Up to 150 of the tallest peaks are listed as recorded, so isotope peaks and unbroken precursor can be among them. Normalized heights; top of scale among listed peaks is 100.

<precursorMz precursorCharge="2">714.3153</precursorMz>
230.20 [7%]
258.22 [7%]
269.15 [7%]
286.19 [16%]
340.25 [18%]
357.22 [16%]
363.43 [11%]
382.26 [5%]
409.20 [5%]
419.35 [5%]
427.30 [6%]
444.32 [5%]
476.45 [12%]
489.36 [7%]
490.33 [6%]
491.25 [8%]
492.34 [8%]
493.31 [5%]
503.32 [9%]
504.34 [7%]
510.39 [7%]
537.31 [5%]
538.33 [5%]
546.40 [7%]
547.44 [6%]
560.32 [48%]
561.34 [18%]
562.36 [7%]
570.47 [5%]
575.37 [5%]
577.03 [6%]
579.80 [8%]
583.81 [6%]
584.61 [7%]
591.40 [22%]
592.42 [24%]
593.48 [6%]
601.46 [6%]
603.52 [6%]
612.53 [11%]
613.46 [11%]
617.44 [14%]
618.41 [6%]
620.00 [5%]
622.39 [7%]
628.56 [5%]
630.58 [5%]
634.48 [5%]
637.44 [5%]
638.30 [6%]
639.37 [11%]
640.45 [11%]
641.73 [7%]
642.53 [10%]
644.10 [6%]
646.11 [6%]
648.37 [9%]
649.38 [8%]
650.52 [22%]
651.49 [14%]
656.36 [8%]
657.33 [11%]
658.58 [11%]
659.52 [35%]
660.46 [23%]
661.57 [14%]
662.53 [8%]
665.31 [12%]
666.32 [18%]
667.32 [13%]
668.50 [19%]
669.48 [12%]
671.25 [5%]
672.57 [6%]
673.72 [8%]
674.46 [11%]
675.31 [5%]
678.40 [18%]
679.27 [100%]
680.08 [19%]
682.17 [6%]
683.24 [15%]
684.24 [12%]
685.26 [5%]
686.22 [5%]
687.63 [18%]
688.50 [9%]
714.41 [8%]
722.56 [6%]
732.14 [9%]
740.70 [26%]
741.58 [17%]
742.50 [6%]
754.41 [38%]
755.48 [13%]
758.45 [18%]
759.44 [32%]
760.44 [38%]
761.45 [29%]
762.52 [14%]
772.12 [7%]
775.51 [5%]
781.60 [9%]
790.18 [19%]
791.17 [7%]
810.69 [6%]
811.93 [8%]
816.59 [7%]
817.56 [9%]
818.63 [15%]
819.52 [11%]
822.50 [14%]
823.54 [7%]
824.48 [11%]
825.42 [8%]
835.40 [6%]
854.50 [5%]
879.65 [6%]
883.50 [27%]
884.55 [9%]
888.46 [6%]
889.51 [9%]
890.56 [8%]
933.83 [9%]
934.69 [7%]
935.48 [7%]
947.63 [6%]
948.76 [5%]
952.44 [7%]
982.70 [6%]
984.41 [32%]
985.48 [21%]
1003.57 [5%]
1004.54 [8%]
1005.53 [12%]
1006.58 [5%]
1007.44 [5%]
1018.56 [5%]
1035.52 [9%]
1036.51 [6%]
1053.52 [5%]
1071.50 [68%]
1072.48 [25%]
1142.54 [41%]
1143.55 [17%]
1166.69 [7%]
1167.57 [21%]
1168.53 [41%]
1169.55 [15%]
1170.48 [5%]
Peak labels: 476.45 y4, 591.40 y5 +D, 754.41 y6 +Y, 883.50 y7 +E, 984.41 y8 +T, 1071.50 y9 +S, 1142.54 y10 +A, 286.19 b2 +(cam)-NN, 357.22 b3 +A, 952.44 b8, 1053.52 y9-H2O, 269.15 b2-NH3, 340.25 b3-NH3, 656.36 b6-H2O, 657.33 b6-NH3, 258.22 a2, 755.48 y6 M+1, 884.55 y7 M+1, 985.48 y8 M+1, 1072.48 y9 M+1, 1143.55 y10 M+1
Proposed sequence: (cam)-NNASTEYDLTDK, 40%
Precursor neutral mass: 1426.616 Da

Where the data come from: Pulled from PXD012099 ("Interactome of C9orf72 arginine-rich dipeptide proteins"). The sample was sourced from Drosophila melanogaster. Tandem affinity purification (protein G/streptavidin GSTAP tag, TEV cleavage) of dipeptide proteins from fly heads; trypsin digestion; C8 tip cleanup; nanoLC C18 90 min gradient; LTQ Orbitrap Velos top-15 DDA with CID; Mascot search. Experimental condition: material: brain (adult neurons); genotype: elavGS-driven polyPR (90-100 repeats) with GSTAP tag; treatment: bait: polyPR; extract: tandem affinity purification (GSTAP). Cleaved with trypsin. For these measurements the instrument was LTQ Orbitrap Velos and fragmentation was done by CID. The fragment scans are low resolution (about ±0.5 m/z).